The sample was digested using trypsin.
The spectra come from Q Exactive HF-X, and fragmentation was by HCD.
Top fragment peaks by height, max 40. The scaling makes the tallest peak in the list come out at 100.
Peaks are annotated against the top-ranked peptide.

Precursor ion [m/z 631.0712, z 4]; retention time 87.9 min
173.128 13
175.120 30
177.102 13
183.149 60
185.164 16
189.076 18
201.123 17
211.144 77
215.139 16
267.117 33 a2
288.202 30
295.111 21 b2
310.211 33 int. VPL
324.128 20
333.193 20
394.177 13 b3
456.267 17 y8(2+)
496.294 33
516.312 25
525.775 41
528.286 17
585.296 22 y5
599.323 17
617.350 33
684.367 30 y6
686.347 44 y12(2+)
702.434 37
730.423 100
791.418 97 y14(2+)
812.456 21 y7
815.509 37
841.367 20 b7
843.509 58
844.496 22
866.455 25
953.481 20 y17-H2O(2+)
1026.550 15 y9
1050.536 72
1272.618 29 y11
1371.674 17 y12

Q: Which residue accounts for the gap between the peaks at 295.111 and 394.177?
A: Measured gap 99.066 versus residue mass 99.068: a match to valine (V).

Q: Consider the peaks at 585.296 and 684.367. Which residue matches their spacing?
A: Observed 99.071, residue mass 99.068, matched to valine (V).

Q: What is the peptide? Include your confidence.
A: MYVFGGWVPLVMDDVKVATHEK
Match confidence: 99%
Close rivals: none close

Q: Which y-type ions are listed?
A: y5, y6, y7, y8, y9, y11, y12 and y14.